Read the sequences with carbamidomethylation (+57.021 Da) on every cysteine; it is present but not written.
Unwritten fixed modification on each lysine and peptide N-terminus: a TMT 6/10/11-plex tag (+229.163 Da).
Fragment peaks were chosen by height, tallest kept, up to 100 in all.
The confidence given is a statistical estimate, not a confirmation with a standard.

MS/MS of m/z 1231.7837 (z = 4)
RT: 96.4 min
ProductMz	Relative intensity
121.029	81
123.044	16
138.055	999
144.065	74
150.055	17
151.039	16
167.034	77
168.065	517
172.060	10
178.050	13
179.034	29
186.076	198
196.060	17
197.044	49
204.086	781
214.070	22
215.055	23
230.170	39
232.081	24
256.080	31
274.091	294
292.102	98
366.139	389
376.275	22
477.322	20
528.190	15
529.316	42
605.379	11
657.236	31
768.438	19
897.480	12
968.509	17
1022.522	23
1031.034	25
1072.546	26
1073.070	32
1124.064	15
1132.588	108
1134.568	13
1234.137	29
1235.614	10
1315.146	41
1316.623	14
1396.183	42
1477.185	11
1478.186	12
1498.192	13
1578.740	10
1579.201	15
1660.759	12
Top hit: ALDN(HexNAc5Hex6NeuAc3)SSLYAEYQTK isolated at M+2
Certainty: 0.90
Molecular formula: C195[13C]8H323N27[15N]2O109; Matched intensity: 86%; Neutral mass: 4923.106 Da (M+2 peak)
Assigned peaks:
HexNAc fragment 138.055
HexNAc fragment 144.065
HexNAc-2H2O 168.065
HexNAc-H2O 186.076
HexNAc 204.086
tag ion 230.170
NeuAc-H2O 274.091
NeuAc 292.102
HexHexNAc 366.139
y1 376.275
y2 477.322
Hex2HexNAc 528.190
b3 529.316
y3 605.379
HexHexNAcNeuAc 657.236
y4 768.438
y5 897.480
y6 968.509
Y0++ 1031.034
Y1++ 1132.588
Y2++ 1234.137
Y3++ 1315.146
Y4++ 1396.183
Y5++ 1477.185

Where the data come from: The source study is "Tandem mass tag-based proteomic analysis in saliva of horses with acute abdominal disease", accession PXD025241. organism=Equus caballus. Peptides were produced with trypsin as the protease. Measurements were performed with Q Exactive Plus as the instrument.